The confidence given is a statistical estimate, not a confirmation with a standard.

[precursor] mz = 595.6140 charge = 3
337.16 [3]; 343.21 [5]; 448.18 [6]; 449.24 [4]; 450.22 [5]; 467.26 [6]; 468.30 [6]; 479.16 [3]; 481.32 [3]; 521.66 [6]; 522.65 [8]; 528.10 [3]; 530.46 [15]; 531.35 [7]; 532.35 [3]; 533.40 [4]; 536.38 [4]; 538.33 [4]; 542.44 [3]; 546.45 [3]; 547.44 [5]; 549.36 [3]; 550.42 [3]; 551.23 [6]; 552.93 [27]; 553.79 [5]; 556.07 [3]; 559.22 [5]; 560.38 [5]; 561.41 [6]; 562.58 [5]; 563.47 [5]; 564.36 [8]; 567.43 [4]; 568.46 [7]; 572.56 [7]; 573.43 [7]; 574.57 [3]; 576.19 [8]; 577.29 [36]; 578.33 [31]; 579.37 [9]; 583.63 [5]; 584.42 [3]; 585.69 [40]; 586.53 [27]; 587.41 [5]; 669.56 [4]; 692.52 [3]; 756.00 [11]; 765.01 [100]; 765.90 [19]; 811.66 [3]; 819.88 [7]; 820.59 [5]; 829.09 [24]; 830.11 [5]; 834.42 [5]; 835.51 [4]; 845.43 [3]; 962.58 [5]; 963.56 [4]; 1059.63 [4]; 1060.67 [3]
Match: KKPEEEGSAHQ[Deamidated]DTAEK (probable)
Calculated monoisotopic mass: 1783.8224 Da; Share of listed intensity explained: 27%; Cleavages seen: 3 of 15; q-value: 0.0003; Organism: Homo sapiens; Precursor neutral mass: 1783.820 Da
Peaks accounted for:
y4+	448.18
y14++	765.01
y15++	829.09
y15+++	552.93

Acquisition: Taxon: Homo sapiens. The sample: strain: HEK293T; material: cells; treatment: bait: MALAT1-targeting guide RNA; method: CARPID proximity labelling, LC-MS/MS. The protease used was trypsin. Fragments were measured at unit resolution, so match them within 0.5 m/z.